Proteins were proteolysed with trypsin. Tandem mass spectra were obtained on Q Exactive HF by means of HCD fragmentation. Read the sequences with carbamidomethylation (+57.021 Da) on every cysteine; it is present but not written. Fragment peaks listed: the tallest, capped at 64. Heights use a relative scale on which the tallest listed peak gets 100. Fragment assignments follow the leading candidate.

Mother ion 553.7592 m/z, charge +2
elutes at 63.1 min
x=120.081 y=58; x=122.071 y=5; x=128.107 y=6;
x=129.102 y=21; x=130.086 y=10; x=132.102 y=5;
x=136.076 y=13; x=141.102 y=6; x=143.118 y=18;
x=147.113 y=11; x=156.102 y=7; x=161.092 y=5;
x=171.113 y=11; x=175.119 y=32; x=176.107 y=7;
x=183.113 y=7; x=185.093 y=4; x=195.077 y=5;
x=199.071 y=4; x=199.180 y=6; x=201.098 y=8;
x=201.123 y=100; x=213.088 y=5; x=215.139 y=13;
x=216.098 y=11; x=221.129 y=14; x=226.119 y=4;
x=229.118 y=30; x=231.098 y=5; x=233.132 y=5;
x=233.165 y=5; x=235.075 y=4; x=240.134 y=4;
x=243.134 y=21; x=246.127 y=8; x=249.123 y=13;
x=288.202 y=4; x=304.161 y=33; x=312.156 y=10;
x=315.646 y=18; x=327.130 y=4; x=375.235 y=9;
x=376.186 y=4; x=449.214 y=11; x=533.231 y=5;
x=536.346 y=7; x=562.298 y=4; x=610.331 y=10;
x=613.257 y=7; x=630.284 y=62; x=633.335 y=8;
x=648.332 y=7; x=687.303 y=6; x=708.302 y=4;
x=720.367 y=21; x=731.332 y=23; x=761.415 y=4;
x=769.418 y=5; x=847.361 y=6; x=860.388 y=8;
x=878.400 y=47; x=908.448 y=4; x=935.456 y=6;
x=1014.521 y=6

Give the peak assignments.
175.119 is y1 +R | 304.161 is y2 +E | 533.231 is y4 +ND | 630.284 is y5 +P | 315.646 is y5^2 | 731.332 is y6 +T | 878.400 is y7 +F | 229.118 is b2 +DI | 376.186 is b3 +F | 613.257 is y5-NH3 | 860.388 is y7-H2O | 201.123 is a2 | 221.129 is internal FT-CO | 249.123 is internal FT | 327.130 is internal PND | 120.081 is immonium F

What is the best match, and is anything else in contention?
- DIFTPNDER (99%)

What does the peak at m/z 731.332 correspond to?
The peak at m/z 731.332 is the ion y6, which here means the last 6 residues (TPNDER), charge 1+.

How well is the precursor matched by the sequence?
Calculated m/z: 553.7593; error: -0.1 ppm.

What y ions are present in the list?
y1, y2, y4, y5, y6 and y7.

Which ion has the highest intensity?
m/z 201.123, ion a2, the first 2 residues (DI), charge 1+, minus CO.